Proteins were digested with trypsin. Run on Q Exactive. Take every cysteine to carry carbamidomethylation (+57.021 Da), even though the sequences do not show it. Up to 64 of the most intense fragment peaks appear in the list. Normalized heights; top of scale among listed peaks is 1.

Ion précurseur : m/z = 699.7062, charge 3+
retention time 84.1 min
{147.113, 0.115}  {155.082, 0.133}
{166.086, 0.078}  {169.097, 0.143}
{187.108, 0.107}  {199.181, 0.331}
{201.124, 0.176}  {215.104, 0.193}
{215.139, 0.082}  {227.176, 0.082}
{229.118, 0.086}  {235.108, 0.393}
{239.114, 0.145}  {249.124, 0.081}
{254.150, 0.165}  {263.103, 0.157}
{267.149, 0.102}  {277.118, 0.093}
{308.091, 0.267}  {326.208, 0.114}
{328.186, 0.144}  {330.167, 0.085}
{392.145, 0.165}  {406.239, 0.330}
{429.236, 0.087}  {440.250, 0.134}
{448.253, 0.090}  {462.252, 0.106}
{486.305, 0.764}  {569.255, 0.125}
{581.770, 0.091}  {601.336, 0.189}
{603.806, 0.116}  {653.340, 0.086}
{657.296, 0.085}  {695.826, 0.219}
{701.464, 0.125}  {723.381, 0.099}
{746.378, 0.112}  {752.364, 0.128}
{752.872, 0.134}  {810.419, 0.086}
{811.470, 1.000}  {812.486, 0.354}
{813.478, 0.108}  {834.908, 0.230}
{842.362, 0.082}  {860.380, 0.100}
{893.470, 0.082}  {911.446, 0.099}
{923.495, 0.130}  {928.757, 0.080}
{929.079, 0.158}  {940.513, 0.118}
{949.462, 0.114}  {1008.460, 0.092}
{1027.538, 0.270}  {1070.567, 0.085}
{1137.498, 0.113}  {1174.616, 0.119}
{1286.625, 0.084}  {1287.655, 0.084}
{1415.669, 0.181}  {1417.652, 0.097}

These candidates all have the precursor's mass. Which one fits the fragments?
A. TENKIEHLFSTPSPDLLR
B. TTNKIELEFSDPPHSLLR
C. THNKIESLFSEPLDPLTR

Option C.

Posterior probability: 0.99
What each peak is:
| m/z | ion |
|---|---|
| 239.11 | b2 |
| 330.17 | IES internal |
| 406.24 | y7++ |
| 462.25 | b8++ |
| 486.31 | y4 |
| 601.34 | y5 |
| 723.38 | b6 |
| 810.42 | b7 |
| 811.47 | y7 |
| 923.50 | b8 |
| 940.51 | y8 |
| 1027.54 | y9 |
| 1070.57 | b9 |
| 1174.62 | y10 |